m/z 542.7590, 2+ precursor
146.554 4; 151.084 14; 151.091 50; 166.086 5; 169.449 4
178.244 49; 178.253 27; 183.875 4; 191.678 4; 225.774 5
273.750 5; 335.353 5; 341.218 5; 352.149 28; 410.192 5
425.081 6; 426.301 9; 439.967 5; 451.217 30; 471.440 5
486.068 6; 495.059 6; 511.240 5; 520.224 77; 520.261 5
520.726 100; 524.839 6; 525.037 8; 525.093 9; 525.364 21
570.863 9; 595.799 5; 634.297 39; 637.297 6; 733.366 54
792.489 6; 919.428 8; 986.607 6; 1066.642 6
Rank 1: AQFTWVDAF [99%]
Monoisotopic mass: 1083.5025 Da
Precursor mass error: +0.8 ppm
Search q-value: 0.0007
Protein match: Cell division cycle and apoptosis regulator protein 1 (CCAR1, Q8IX12)
Protein positions: 397-405
Neutral mass: 1083.503 Da
Order not shown by the fragments: A1-T4, D7-A8
What each peak is:
m/z 166.086: y1
m/z 352.149: y3
m/z 451.217: y4
m/z 634.297: b5
m/z 637.297: y5
m/z 733.366: b6
m/z 919.428: b8

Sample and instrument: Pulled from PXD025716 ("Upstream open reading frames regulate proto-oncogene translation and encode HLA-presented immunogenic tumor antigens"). The origin of the sample is Homo sapiens. Was there a digestion step? No, the peptides were measured without protease treatment. Ions fragmented via CID.